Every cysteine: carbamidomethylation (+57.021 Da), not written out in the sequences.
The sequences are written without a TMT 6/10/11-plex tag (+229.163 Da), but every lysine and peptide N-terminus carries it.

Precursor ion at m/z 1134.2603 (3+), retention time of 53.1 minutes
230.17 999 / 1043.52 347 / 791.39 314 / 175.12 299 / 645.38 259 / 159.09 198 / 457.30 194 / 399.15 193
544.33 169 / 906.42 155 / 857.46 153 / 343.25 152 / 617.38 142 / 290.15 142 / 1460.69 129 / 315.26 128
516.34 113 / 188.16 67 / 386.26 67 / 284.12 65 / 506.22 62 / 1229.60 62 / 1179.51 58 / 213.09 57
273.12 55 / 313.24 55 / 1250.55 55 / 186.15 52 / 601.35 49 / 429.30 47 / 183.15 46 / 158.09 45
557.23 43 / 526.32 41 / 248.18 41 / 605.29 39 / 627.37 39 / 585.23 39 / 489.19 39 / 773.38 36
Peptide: LNSTPDADWLQLKPLAGTDDSVVSEDR
Assignment confidence: 0.99
PTMs: only the fixed ones; Monoisotopic mass: 3399.7564 Da; Mass error: +0.8 ppm; Intensity explained: 92%; Bond coverage: 16 of 26; Neutral mass: 3399.759 Da
Fragment annotation:
230.17: tag ion
1043.52: b8
791.39: y7
175.12: y1
645.38: b4
159.09: immonium W
457.30: b2
399.15: internal PDAD
544.33: b3
906.42: y8
857.46: b6
343.25: b1
617.38: a4
290.15: y2
1460.69: y14
315.26: a1
516.34: a3
284.12: internal PDA
506.22: y4
1229.60: b9
1179.51: y11
213.09: internal PD
273.12: y2-17
1250.55: y12
429.30: a2
158.09: y1-17
526.32: b3-18
605.29: y5
627.37: b4-18
585.23: internal PDADW
489.19: y4-17
773.38: y7-18

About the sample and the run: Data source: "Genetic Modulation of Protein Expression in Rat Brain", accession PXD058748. The sample was prepared from Rattus norvegicus. Recorded for this sample: material: whole brain. Peptides were generated by digestion with trypsin. Instrument: Orbitrap Fusion; fragmentation: HCD.